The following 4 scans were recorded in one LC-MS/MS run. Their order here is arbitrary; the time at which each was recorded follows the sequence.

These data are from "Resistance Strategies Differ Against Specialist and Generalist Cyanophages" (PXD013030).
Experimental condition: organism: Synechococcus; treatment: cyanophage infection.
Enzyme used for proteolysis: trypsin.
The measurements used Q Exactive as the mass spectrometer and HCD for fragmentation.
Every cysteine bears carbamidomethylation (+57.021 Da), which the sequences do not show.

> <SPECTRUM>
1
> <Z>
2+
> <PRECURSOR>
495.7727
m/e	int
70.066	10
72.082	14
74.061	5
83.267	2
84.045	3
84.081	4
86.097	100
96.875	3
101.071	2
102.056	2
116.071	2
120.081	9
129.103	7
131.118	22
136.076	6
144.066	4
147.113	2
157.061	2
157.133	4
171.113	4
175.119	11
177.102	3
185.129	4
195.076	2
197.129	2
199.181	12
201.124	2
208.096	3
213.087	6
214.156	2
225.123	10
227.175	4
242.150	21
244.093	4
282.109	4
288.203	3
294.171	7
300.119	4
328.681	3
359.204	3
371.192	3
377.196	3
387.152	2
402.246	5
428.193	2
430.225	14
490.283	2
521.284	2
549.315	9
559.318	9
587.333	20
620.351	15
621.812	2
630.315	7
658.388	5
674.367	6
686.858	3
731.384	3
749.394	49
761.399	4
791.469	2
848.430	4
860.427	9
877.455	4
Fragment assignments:
- 84.045: Imm-E-H2O
- 86.097: Imm-L/I
- 101.071: Imm-Q
- 102.056: Imm-E
- 120.081: Imm-F
- 175.119: y1
- 214.156: a2
- 225.123: b2-NH3
- 242.150: b2
- 288.203: y2
- 371.192: b3
- 402.246: y3
- 430.225: y7-H2O++
- 549.315: y4
- 620.351: y5
- 731.384: y6-H2O
- 749.394: y6
- 860.427: y7-NH3
- 877.455: y7
First choice: LQEAFNLR, 99%
RT (min): 114.3

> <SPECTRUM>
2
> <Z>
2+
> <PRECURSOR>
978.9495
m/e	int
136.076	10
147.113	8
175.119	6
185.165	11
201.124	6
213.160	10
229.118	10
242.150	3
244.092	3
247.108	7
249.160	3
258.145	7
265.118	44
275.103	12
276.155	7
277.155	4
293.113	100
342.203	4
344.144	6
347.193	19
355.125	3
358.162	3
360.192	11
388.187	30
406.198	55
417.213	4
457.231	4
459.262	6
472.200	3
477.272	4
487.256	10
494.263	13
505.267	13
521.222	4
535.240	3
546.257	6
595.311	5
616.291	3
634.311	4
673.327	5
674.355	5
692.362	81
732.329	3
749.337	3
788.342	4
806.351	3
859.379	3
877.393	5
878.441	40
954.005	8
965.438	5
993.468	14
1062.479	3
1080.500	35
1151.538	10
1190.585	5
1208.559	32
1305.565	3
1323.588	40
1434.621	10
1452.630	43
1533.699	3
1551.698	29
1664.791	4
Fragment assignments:
- 136.076: Imm-Y
- 147.113: y1
- 185.165: int IV-CO
- 201.124: int VE-CO
- 213.160: int IV
- 229.118: int VE
- 244.092: int DGA
- 249.160: int YI-CO
- 258.145: y2-H2O
- 265.118: a2
- 275.103: b2-H2O
- 276.155: y2
- 277.155: int YI
- 293.113: b2
- 342.203: int IVE
- 344.144: int VED
- 347.193: y3
- 388.187: b3-H2O
- 406.198: b3
- 417.213: int PTFA
- 457.231: int IVED
- 477.272: a4
- 487.256: b4-H2O
- 494.263: y4
- 505.267: b4
- 546.257: int PTFAE
- 595.311: y5
- 634.311: b5
- 674.355: y6-H2O
- 692.362: y6
- 749.337: b6
- 788.342: b7-H2O
- 806.351: b7
- 859.379: b8-H2O
- 877.393: b8
- 878.441: y7
- 993.468: y8
- 1080.500: y9
- 1151.538: y10
- 1208.559: y11
- 1305.565: y12-H2O
- 1323.588: y12
- 1434.621: y13-H2O
- 1452.630: y13
- 1533.699: y14-H2O
- 1551.698: y14
- 1664.791: y15
First choice: EYIVEDGASDWPTFAEK, 99%
RT (min): 176.5

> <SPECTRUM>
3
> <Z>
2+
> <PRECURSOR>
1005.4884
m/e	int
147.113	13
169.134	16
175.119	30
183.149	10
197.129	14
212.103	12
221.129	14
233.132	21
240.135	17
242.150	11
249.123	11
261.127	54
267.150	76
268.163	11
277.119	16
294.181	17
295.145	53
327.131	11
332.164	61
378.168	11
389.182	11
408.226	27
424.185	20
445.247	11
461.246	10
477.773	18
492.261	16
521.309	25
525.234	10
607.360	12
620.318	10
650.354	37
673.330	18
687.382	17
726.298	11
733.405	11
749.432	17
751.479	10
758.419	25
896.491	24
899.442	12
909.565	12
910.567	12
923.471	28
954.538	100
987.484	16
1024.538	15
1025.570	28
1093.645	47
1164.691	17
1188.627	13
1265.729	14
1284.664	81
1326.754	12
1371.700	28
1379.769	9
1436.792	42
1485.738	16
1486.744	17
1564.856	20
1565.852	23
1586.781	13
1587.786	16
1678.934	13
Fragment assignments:
- 147.113: y1
- 267.150: a2
- 294.181: y2
- 295.145: b2
- 378.168: int FET
- 389.182: int PYQ
- 408.226: y3
- 424.185: b3
- 521.309: y4
- 525.234: b4
- 650.354: y5
- 726.298: b6
- 749.432: y6
- 896.491: y7
- 1024.538: y8
- 1284.664: y10
- 1371.700: y11
- 1485.738: y12
- 1486.744: y12 isotope
- 1586.781: y13
- 1587.786: y13 isotope
First choice: FFETNSPYQFVELNFK, 99%
RT (min): 215.3

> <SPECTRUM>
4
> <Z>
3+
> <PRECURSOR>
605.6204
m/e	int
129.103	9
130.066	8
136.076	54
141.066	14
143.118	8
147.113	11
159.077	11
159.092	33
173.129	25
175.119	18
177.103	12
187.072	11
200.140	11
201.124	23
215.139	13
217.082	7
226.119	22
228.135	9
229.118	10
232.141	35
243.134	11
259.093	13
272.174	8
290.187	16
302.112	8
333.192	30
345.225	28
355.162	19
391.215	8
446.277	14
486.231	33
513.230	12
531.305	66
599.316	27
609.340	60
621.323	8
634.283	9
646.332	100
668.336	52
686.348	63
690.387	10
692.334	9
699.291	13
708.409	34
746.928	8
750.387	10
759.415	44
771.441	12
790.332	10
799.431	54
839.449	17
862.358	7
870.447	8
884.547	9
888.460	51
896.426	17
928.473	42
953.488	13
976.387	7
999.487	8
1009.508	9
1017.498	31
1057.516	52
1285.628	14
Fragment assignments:
- 129.103: y1-H2O
- 136.076: Imm-Y
- 147.113: y1
- 159.077: a2
- 159.092: Imm-W
- 187.072: b2
- 333.192: y2
- 355.162: int PQE
- 446.277: y3
- 513.230: int PQESA
- 609.340: y4
- 699.291: b7
- 708.409: y5
- 839.449: y6
- 862.358: b8
- 953.488: y7
First choice: ADPQESAYNMVYLWK, 99%
RT (min): 193.1